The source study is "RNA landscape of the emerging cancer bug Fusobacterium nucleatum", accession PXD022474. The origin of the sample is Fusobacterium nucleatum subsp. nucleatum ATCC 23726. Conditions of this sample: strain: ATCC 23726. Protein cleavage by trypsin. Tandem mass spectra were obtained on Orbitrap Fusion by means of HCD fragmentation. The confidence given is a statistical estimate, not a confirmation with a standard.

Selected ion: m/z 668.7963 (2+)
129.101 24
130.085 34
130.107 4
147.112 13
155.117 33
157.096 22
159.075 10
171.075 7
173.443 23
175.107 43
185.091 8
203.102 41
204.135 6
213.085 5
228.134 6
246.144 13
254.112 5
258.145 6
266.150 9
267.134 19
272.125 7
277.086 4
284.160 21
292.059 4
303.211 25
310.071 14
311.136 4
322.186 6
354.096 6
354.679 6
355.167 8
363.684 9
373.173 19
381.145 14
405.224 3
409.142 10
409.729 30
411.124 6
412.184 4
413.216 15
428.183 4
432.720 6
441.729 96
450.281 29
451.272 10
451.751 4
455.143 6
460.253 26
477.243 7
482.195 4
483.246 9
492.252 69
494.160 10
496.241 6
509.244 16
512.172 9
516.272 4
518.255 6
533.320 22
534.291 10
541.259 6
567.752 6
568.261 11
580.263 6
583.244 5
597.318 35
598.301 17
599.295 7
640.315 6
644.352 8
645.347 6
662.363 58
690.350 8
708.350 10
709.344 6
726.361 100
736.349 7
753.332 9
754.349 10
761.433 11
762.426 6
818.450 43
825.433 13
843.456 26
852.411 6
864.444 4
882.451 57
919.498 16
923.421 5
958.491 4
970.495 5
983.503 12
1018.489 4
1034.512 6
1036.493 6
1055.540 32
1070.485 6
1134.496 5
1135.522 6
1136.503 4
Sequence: TTC[+47.9847]TGVEM[+15.9949]FRK (prob. 90%)
Modifications: trioxidation on C3 and oxidation on M8 | Matched intensity: 66% | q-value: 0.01 | Protein match: Elongation factor Tu (tuf, Q8R603) | Taxon: Fusobacterium nucleatum | Residues whose order the peaks leave open: none
Assignments: 129.10 -> y1-H2O, 130.09 -> y1-NH3, 147.11 -> y1, 157.10 -> GV internal, 159.08 -> TG internal, 175.11 -> a2, 185.09 -> b2-H2O, 203.10 -> b2, 258.15 -> TGV internal, 277.09 -> EM[+15.9949] internal, 292.06 -> C[+47.9847]TG-H2O internal, 303.21 -> y2, 310.07 -> C[+47.9847]TG internal, 354.10 -> b3, 354.68 -> y5-H2O++, 355.17 -> y5-NH3++, 363.68 -> y5++, 409.14 -> C[+47.9847]TGV internal, 409.73 -> y7-CH4SO++, 413.22 -> y6++, 432.72 -> y7-H2O++, 441.73 -> y7++, 450.28 -> y3, 455.14 -> b4, 460.25 -> y8-CH4SO++, 483.25 -> y8-H2O++, 492.25 -> y8++, 494.16 -> b5-H2O, 512.17 -> b5, 533.32 -> y4-CH4SO, 567.75 -> y9++, 597.32 -> y4, 662.36 -> y5-CH4SO, 708.35 -> y5-H2O, 709.34 -> y5-NH3, 726.36 -> y5, 761.43 -> y6-CH4SO, 818.45 -> y7-CH4SO, 825.43 -> y6, 864.44 -> y7-H2O, 882.45 -> y7, 919.50 -> y8-CH4SO, 983.50 -> y8, 1134.50 -> y9